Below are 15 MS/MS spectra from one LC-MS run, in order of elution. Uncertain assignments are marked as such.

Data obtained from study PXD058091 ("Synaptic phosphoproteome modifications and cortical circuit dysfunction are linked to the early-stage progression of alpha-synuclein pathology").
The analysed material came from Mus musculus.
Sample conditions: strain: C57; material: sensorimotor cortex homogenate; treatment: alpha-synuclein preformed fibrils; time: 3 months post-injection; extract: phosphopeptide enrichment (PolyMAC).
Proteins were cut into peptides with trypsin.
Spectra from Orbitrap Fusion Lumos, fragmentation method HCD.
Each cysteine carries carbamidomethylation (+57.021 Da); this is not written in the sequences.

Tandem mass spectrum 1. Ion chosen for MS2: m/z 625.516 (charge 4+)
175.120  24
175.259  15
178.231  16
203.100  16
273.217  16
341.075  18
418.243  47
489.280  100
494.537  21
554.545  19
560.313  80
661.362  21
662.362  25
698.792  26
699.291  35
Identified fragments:
ion	m/z
y1+	175.12
y4+	418.24
y5+	489.28
y6+	560.31
y7+	661.36
b14++	698.79
b14++ M+1	699.29
Assignment: HSDSGSDSKHDATASSS(+79.97)TTAAATAR
ID confidence: outside chance, 25%
Next best: HSDSGSDSKHDATAS(+79.97)SSTTAAATAR (outside chance, 15%); HSDSGSDSKHDATASS(+79.97)STTAAATAR (outside chance, 15%); HSDSGSDSKHDATASSST(+79.97)TAAATAR (outside chance, 10%)
The site of the modification is ambiguous.
Observed mass: 2498.035 Da

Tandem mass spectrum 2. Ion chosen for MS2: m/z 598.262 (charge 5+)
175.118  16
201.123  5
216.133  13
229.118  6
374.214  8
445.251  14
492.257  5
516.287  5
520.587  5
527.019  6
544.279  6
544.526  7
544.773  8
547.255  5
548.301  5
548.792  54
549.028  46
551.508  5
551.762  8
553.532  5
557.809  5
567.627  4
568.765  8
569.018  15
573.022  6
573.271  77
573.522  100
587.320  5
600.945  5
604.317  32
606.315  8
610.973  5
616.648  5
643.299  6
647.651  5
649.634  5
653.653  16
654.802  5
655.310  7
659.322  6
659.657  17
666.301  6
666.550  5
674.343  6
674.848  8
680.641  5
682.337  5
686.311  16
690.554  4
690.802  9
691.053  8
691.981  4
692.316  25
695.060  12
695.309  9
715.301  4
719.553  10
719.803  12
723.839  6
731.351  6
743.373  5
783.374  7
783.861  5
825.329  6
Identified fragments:
ion	m/z
y1+	175.12
y3+	374.21
y4+	445.25
y5+	516.29
y6+	587.32
y11++	604.32
b2+	229.12
y13-H3PO4++	682.34
a2+	201.12
Assignment: IDASKNEEDEGHSNSS(+79.97)PRHTEAAAAQR
ID confidence: uncertain, 60%
Next best: IDAS(+79.97)KNEEDEGHSNSSPRHTEAAAAQR (outside chance, 15%); IDASKNEEDEGHSNS(+79.97)SPRHTEAAAAQR (outside chance, 10%); IDASKNEEDEGHS(+79.97)NSSPRHTEAAAAQR (outside chance, 5%)
The site of the modification is ambiguous.
Source protein: Heterogeneous nuclear ribonucleoprotein D0 (Hnrnpd, Q60668); Observed mass: 2986.274 Da

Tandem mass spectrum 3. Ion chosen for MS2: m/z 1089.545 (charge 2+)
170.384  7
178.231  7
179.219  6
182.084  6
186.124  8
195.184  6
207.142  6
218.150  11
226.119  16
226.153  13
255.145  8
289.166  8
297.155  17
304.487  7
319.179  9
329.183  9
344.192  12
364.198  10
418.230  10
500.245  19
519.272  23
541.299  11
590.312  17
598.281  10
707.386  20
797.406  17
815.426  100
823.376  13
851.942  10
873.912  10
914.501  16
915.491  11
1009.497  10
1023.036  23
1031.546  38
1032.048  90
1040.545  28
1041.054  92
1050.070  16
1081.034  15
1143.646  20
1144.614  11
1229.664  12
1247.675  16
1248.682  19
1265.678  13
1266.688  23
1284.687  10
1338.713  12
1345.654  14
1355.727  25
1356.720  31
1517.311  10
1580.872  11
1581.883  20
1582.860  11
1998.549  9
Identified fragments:
ion	m/z
y2+	218.15
y4+	418.23
y5+	519.27
y6+	590.31
y8+	815.43
y9+	914.50
y11+	1143.65
y13+	1355.73
y15+	1580.87
b2+	186.12
b4+	344.19
b8+	823.38
y3-H2O+	329.18
y8-H2O+	797.41
y13-NH3+	1338.71
b3-H2O+	255.15
b6-H3PO4+	500.25
b13-H3PO4+	1265.68
b13-H2O+	1345.65
p-H3PO4++	1040.55
p-NH3++	1081.03
int(PQA)	297.16
int(PDTKV)	541.30
int(PQATAE)	598.28
y13+ M+1	1356.72
y15+ M+1	1581.88
Assignment: GKSASS(+79.97)PKPDTKVPQATAEAK
ID confidence: favoured, 75%
Next best: GKSAS(+79.97)SPKPDTKVPQATAEAK (outside chance, 20%)
The site of the modification is ambiguous.
Source protein: Cell cycle exit and neuronal differentiation protein 1 (Cend1, Q9JKC6); Observed mass: 2177.075 Da

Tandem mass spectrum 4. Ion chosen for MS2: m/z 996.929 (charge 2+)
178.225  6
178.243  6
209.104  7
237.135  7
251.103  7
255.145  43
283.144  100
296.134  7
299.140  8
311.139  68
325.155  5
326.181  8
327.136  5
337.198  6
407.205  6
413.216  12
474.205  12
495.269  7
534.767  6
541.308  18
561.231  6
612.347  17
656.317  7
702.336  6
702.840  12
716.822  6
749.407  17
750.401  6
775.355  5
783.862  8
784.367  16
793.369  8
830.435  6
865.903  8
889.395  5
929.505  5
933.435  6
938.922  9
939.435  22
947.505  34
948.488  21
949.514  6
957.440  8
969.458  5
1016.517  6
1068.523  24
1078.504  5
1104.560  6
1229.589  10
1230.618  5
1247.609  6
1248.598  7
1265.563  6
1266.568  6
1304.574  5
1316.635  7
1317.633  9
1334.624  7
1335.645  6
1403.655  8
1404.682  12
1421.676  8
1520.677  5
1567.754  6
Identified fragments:
ion	m/z
y2+	255.15
y3+	326.18
y4+	413.22
y5+	541.31
y6+	612.35
y7+	749.41
y9+	947.51
y14++	716.82
b2+	311.14
b3+	474.21
b4+	561.23
y2-H2O+	237.14
y9-H2O+	929.51
y10-H3PO4+	1016.52
y13-H3PO4+	1247.61
y15-H3PO4+	1421.68
b17-H3PO4++	889.40
a2+	283.14
int(HA)	209.10
int(YS)	251.10
int(SAH)	296.13
int(YY-CO)	299.14
int(YY)	327.14
int(HAK)	337.20
int(PTHA)	407.21
Assignment: FYYSSGSSS(+79.97)PTHAKSAHV
ID confidence: probable, 85%
Next best: FYYSSGSS(+79.97)SPTHAKSAHV (outside chance, 5%)
The site of the modification is ambiguous.
Mods: phosphorylation on S9; Formula: C85H122N23O31P; Explained intensity: 57%; Backbone bonds with an ion: 10 of 17; Source protein: Claudin-11 (Cldn11, Q60771); Observed mass: 1991.843 Da

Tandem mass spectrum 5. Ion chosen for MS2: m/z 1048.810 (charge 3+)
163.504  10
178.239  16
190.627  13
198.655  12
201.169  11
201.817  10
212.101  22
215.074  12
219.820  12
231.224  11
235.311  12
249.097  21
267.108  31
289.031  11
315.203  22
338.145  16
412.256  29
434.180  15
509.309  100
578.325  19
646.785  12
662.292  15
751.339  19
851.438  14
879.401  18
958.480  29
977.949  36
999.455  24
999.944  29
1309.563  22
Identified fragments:
ion	m/z
y3+	315.20
y4+	412.26
y5+	509.31
y9+	958.48
b2+	267.11
b3+	338.15
b7+	751.34
b8+	879.40
b13+	1309.56
y6-H3PO4+	578.33
b2-H2O+	249.10
b4-H2O+	434.18
b6-H2O+	662.29
b13-NH3++	646.79
int(PN)	212.10
Assignment: EHANIDAQSGSQAPNPSTTIS(+79.97)PGKS(+79.97)PPPAK
ID confidence: uncertain, 55%
Next best: EHANIDAQSGSQAPNPS(+79.97)TTISPGKS(+79.97)PPPAK (outside chance, 10%); EHANIDAQSGSQAPNPSTT(+79.97)ISPGKS(+79.97)PPPAK (outside chance, 5%); EHANIDAQSGSQAPNPST(+79.97)TISPGKS(+79.97)PPPAK (outside chance, 5%)
The site of the modification is ambiguous.
Observed mass: 3143.408 Da

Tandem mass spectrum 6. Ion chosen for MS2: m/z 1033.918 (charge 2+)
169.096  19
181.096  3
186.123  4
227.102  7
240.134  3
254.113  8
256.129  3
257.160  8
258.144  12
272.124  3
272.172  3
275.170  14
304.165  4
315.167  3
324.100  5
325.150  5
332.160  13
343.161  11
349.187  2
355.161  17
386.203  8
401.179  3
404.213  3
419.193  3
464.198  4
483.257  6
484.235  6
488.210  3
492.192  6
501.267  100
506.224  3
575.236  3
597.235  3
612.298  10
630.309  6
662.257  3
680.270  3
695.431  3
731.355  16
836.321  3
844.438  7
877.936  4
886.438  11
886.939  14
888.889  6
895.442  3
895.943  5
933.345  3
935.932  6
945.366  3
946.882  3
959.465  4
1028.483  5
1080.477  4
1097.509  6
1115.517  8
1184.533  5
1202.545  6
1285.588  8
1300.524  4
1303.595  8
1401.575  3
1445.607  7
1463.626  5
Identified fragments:
ion	m/z
y2+	275.17
y3+	404.21
y4+	501.27
y5+	630.31
y6+	731.36
y7+	844.44
y8+	959.47
y11+	1300.52
y12+	1401.58
y16++	946.88
b3+	272.12
b4+	343.16
b5+	506.22
y2-H2O+	257.16
y2-NH3+	258.14
y3-H2O+	386.20
y4-H2O+	483.26
y4-NH3+	484.24
y5-H2O+	612.30
y9-H3PO4+	1028.48
y10-H3PO4+	1115.52
y11-H3PO4+	1202.55
y12-H3PO4+	1303.60
y13-H3PO4+	1463.63
b3-H2O+	254.11
b4-H2O+	325.15
b5-H2O+	488.21
b8-H2O+	836.32
a4+	315.17
int(PA)	169.10
int(EP)	227.10
int(SPA)	256.13
int(YC)	324.10
int(PAY)	332.16
int(PEQ)	355.16
int(SPAY)	419.19
int(PAYC)	492.19
int(PAYCTS)	680.27
Assignment: SSPAYCTSSS(+79.97)DITEPEQK
ID confidence: favoured, 75%
Next best: SSPAYCTSS(+79.97)SDITEPEQK (outside chance, 15%); SSPAYCTS(+79.97)SSDITEPEQK (outside chance, 5%)
The site of the modification is ambiguous.
Source protein: Ras/Rap GTPase-activating protein SynGAP (Syngap1, F6SEU4); Observed mass: 2065.821 Da

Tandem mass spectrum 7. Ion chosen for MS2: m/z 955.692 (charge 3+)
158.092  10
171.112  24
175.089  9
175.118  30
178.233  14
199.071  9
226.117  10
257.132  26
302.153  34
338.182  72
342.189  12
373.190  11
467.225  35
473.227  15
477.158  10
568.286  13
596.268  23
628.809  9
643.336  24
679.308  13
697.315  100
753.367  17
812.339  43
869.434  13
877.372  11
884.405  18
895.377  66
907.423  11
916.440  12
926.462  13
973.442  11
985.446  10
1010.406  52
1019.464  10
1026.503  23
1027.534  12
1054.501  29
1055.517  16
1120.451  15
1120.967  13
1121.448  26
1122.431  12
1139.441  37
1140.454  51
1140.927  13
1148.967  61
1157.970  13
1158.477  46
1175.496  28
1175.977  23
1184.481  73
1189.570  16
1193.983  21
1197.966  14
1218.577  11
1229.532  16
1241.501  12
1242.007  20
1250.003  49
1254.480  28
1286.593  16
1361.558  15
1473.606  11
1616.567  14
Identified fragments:
ion	m/z
y1+	175.12
y2+	338.18
y3+	467.23
y4+	596.27
y5+	697.32
y6+	812.34
b2+	171.11
b3+	302.15
b4+	373.19
b7+	643.34
b9+	869.43
b11+	1054.50
y1-NH3+	158.09
y5-H2O+	679.31
y7-H3PO4+	895.38
y8-H3PO4+	1010.41
y9-H3PO4+	1139.44
y10-H3PO4+	1254.48
y18-H3PO4++	1140.93
b13-H3PO4+	1286.59
int(AGGR)	342.19
y9-H3PO4+ M+1	1140.45
Assignment: GLMAGGRPEGQYS(+79.97)EDEDT(+79.97)DTEEYR
ID confidence: probable, 95%
Mods: phosphorylation on S13 and phosphorylation on T18; Formula: C110H167N31O53P2S; Explained intensity: 48%; Backbone bonds with an ion: 12 of 23; Source protein: Chaperone Ric-8A (Ric8a, Q3TIR3); Observed mass: 2864.054 Da

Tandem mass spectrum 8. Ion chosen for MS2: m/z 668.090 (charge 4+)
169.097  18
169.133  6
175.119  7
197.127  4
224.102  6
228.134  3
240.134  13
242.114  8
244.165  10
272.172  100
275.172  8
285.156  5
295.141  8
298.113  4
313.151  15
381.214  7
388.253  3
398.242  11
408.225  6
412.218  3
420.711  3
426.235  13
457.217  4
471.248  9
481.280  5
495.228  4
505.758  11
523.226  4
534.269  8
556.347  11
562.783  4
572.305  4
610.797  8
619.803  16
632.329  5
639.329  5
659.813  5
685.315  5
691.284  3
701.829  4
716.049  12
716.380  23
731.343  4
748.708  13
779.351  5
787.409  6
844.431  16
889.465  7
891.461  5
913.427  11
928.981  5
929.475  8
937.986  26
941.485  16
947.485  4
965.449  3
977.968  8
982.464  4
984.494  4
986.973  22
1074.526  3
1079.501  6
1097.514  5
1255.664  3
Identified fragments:
ion	m/z
y1+	175.12
y2+	272.17
y11+	1255.66
y20+++	748.71
b3+	242.11
b4+	313.15
b5+	426.24
b3-H2O+	224.10
b4-H2O+	295.14
b5-H2O+	408.23
a4+	285.16
a5+	398.24
Assignment: SGPALPPEGTLARS(+79.97)PSIDSIQKDPR
ID confidence: favoured, 65%
Next best: SGPALPPEGT(+79.97)LARSPSIDSIQKDPR (outside chance, 10%); SGPALPPEGTLARSPSIDS(+79.97)IQKDPR (outside chance, 5%); SGPALPPEGTLARSPS(+79.97)IDSIQKDPR (outside chance, 5%)
The site of the modification is ambiguous.
Source protein: Catenin delta-2 (Ctnnd2, O35927); Observed mass: 2668.331 Da

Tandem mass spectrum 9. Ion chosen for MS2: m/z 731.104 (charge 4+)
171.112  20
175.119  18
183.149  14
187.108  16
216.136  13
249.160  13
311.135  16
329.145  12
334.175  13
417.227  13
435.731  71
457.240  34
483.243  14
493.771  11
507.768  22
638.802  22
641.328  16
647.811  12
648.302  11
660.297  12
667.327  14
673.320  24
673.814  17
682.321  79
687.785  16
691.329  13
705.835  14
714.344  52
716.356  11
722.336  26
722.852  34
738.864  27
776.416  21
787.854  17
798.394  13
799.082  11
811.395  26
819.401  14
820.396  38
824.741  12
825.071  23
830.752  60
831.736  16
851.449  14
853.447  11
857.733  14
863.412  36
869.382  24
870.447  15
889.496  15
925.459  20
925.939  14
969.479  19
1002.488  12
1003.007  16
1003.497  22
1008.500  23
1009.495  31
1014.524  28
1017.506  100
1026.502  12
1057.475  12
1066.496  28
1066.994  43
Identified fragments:
ion	m/z
y1+	175.12
y3+	417.23
y7+	870.45
y7++	435.73
y11++	687.79
y13++	787.85
y14++	869.38
y15++	925.94
y18++	1066.50
y23+++	863.41
y23++++	647.81
b2+	171.11
b3+	334.18
y9-H3PO4+	1026.50
y11-H3PO4++	638.80
y12-H3PO4++	682.32
y13-H3PO4++	738.86
y14-H3PO4++	820.40
y16-H3PO4++	925.46
y18-H3PO4++	1017.51
y18-H2O++	1057.48
int(SK)	216.14
int(PGSS)	329.15
int(PGSSK)	457.24
y18++ M+1	1066.99
Assignment: GLYPGSSKPSPIYISSYSS(+79.97)PAREQNR
ID confidence: uncertain, 55%
Next best: GLYPGSSKPSPIYISSYS(+79.97)SPAREQNR (outside chance, 15%); GLYPGSSKPSPIYISS(+79.97)YSSPAREQNR (outside chance, 15%); GLYPGSSKPSPIYIS(+79.97)SYSSPAREQNR (outside chance, 5%)
The site of the modification is ambiguous.
Source protein: Plakophilin-4 (Pkp4, Q68FH0); Observed mass: 2920.387 Da

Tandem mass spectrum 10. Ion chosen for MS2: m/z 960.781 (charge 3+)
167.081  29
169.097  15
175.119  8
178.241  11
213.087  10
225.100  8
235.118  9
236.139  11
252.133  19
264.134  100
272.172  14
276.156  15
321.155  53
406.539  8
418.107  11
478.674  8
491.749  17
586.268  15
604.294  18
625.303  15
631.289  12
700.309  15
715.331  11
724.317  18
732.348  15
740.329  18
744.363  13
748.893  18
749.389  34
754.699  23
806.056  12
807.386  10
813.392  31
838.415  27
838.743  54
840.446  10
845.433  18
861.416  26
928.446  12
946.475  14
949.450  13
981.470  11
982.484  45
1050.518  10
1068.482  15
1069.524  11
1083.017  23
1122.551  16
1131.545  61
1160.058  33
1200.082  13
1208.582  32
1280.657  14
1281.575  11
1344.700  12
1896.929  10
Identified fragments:
ion	m/z
y2+	276.16
y5+	604.29
y6+	732.35
y7+	845.43
y8+	982.48
y8++	491.75
y19++	1083.02
y20++	1131.55
y21++	1160.06
y22++	1208.58
y6-NH3+	715.33
int(PPG)	252.13
Assignment: ISS(+79.97)PPGPPGDLEDEEGLKHLQQEAEK
ID confidence: uncertain, 60%
Next best: IS(+79.97)SPPGPPGDLEDEEGLKHLQQEAEK (outside chance, 30%)
The site of the modification is ambiguous.
Source protein: GRB10-interacting GYF protein 1 (Gigyf1, Q99MR1); Observed mass: 2879.321 Da

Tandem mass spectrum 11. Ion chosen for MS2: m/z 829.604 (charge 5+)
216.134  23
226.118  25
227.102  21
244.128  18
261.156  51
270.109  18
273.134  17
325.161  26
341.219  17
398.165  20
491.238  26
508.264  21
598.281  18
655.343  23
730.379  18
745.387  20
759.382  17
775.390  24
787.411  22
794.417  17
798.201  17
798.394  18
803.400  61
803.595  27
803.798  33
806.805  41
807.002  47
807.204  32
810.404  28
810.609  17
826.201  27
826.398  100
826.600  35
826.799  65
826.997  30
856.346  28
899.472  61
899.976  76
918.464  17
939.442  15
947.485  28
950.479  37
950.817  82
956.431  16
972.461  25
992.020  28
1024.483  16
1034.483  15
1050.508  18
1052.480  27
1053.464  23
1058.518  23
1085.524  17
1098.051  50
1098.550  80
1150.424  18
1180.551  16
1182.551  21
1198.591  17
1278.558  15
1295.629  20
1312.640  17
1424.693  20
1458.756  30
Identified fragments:
ion	m/z
y2+	261.16
y12+	1458.76
y15++	899.47
y17++	992.02
y19++	1098.05
y26+++	950.48
y2-NH3+	244.13
y6-NH3+	730.38
b3-NH3+	325.16
b5-H3PO4+	508.26
b10-NH3+	1150.42
b24-NH3++	1278.56
p-NH3^5	826.20
int(PDG)	270.11
int(ILN)	341.22
int(PDGQ)	398.17
p-NH3^5 M+1	826.40
p-NH3^5 M+2	826.60
p-NH3^5 M+3	826.80
y15++ M+1	899.98
y26+++ M+1	950.82
y19++ M+1	1098.55
Assignment: QGRPS(+79.97)PTS(+79.97)PVKPSSPASKPDGQPELPLTDREMEILNK
ID confidence: outside chance, 35%
Next best: QGRPS(+79.97)PTSPVKPSS(+79.97)PASKPDGQPELPLTDREMEILNK (outside chance, 10%)
The site of the modification is ambiguous.
Observed mass: 4142.984 Da

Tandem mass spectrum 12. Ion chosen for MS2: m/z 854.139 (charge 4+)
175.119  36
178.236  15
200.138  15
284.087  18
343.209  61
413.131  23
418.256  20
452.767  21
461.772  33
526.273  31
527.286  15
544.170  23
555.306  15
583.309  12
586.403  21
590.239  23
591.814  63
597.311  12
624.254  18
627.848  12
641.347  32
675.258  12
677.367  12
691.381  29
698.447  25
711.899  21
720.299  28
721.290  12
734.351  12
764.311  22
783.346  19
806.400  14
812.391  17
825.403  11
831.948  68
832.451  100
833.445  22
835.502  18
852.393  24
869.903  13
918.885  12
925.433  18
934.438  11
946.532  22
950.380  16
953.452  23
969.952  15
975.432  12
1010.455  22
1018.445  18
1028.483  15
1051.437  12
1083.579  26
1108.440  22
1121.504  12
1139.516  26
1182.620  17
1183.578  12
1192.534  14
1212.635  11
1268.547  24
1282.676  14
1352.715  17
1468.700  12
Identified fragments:
ion	m/z
y1+	175.12
y3+	343.21
y6+	624.25
b6+	698.45
b7+	835.50
b7++	418.26
b8++	461.77
b9++	527.29
b10+	1182.62
b10++	591.81
b11++	641.35
b12+	1352.72
y6-H3PO4+	526.27
y7-H3PO4+	597.31
y8-H3PO4+	764.31
y10-H3PO4+	950.38
y12-H3PO4+	1108.44
b8-H2O++	452.77
Assignment: KLETLLHSMEVAQNGVAKEEGTGES(+79.97)AGGS(+79.97)PAR
ID confidence: secure, 99%
Mods: phosphorylation on S25 and phosphorylation on S29; Formula: C135H227N41O56P2S; Explained intensity: 34%; Backbone bonds with an ion: 10 of 31; Source protein: Syntaphilin (Snph, Q80U23); Observed mass: 3412.527 Da

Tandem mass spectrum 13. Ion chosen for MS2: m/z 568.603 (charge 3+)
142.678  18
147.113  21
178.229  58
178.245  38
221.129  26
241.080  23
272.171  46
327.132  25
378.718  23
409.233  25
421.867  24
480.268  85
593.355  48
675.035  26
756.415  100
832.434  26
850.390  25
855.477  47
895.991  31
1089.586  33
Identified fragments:
ion	m/z
y2+	272.17
y3+	409.23
y4+	480.27
y5+	593.36
y6+	756.42
y6++	378.72
y7+	855.48
y9+	1089.59
Assignment: AS(+79.97)TQFSFVYLAHPR
ID confidence: uncertain, 55%
Next best: AST(+79.97)QFSFVYLAHPR (uncertain, 40%)
The site of the modification is ambiguous.
Source protein: DmX-like protein 2 (Dmxl2, Q8BPN8); Observed mass: 1702.787 Da

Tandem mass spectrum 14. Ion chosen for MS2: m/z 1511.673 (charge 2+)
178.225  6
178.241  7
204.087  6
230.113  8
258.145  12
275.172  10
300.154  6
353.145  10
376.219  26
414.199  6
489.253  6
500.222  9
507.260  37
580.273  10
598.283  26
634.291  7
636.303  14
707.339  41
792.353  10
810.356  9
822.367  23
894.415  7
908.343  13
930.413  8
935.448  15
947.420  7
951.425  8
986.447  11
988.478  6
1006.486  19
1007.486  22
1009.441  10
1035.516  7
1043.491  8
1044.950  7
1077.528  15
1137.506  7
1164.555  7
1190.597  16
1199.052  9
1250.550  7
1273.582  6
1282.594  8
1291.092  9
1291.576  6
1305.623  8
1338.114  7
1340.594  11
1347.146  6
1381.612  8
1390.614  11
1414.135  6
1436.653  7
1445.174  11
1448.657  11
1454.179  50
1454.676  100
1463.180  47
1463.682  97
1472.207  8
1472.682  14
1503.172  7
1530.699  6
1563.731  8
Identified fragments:
ion	m/z
y2+	275.17
y3+	376.22
y4+	507.26
y5+	636.30
y6+	707.34
y7+	822.37
y8+	935.45
y9+	1006.49
y10+	1077.53
y11+	1190.60
y12+	1305.62
b8+	908.34
y2-NH3+	258.15
y4-H2O+	489.25
y9-H2O+	988.48
b6-H3PO4+	598.28
b8-H3PO4+	810.36
b9-H3PO4+	947.42
p-NH3++	1503.17
int(DLA)	300.15
y9+ M+1	1007.49
Assignment: KSEPSS(+79.97)PDHGSSAIEQDLAALDAEMTQK
ID confidence: uncertain, 45%
Next best: KS(+79.97)EPSSPDHGSSAIEQDLAALDAEMTQK (outside chance, 30%); KSEPS(+79.97)SPDHGSSAIEQDLAALDAEMTQK (outside chance, 20%)
The site of the modification is ambiguous.
Observed mass: 3021.331 Da

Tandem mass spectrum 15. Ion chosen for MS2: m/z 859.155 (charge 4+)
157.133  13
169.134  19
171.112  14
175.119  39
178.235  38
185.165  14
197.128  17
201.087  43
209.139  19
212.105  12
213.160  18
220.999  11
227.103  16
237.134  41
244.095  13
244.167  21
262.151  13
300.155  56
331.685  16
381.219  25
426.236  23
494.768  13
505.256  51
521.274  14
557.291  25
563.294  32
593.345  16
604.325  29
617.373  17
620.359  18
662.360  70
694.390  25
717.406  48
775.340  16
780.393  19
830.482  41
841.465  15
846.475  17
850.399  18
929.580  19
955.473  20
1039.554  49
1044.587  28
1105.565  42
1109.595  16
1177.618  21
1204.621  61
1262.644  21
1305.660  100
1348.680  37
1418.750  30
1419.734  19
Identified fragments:
ion	m/z
y1+	175.12
y2+	262.15
y5+	593.35
y6+	694.39
y7+	841.47
y9+	1039.55
b2+	237.13
b6+	563.29
b7+	662.36
b7++	331.69
b8++	381.22
b11-H3PO4++	494.77
a2+	209.14
int(PASAV)	426.24
Assignment: HVPASAVVS(+79.97)SAMNSAPVLGTS(+79.97)PSSPTFTFALSR
ID confidence: outside chance, 15%
Next best: HVPASAVVS(+79.97)SAMNSAPVLGTSPSS(+79.97)PTFTFALSR (outside chance, 15%); HVPASAVVSS(+79.97)AMNSAPVLGTS(+79.97)PSSPTFTFALSR (outside chance, 10%); HVPASAVVSS(+79.97)AMNSAPVLGTSPSS(+79.97)PTFTFALSR (outside chance, 10%)
The site of the modification is ambiguous.
Observed mass: 3432.591 Da